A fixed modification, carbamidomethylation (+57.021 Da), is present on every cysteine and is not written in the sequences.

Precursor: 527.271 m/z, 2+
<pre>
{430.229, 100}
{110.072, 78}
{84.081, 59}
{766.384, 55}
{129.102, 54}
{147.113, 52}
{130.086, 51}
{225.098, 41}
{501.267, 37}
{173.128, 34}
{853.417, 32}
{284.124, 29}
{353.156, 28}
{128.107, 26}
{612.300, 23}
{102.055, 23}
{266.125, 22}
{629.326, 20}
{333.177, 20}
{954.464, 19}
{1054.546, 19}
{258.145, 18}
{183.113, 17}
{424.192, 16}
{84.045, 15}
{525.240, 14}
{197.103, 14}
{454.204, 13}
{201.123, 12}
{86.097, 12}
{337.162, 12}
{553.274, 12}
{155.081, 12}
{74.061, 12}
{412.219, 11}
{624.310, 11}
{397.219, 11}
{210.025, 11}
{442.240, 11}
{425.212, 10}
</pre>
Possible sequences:
1. VTSHQAPGEK: firm
Mods: none
Monoisotopic mass: 1052.5251 Da
Explained intensity: 91%
Backbone bonds with an ion: 8 of 9
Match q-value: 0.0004
Protein match: Zinc-alpha-2-glycoprotein (AZGP1, P25311)
Protein positions: 211-220
Protein's organism: Homo sapiens
Fragment annotation:
y1	147.113
y3	333.177
y4	430.229
y5	501.267
y6	629.326
y7	766.384
y8	853.417
y9	954.464
b2	201.123
b4	425.212
b5	553.274
b6	624.310
y1-18	129.102
y1-17	130.086
y2-18	258.145
y4-18	412.219
y6-17	612.300
b2-18	183.113
a2	173.128
a4	397.219
internal-PG	155.081
internal-SH-28	197.103
internal-SH	225.098
internal-HQ	266.125
internal-PGE	284.124
internal-HQA	337.162
internal-SHQ	353.156
internal-SHQA	424.192
internal-TSHQ	454.204
imm. T	74.061
imm. E-18	84.045
imm. K-17	84.081
imm. E	102.055
imm. H	110.072

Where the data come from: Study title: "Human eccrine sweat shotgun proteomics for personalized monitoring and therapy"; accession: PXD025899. Sample species: Homo sapiens. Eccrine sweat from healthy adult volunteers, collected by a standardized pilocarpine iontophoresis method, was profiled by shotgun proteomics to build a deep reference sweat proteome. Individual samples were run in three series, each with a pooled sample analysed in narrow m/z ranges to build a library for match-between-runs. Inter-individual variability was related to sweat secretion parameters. Experimental condition: material: eccrine sweat; clinical group: healthy. Proteolysis: trypsin. Mass spectrometer used: Q Exactive Plus. Fragment peaks have been charge-reduced to 1+ wherever their charge could be determined.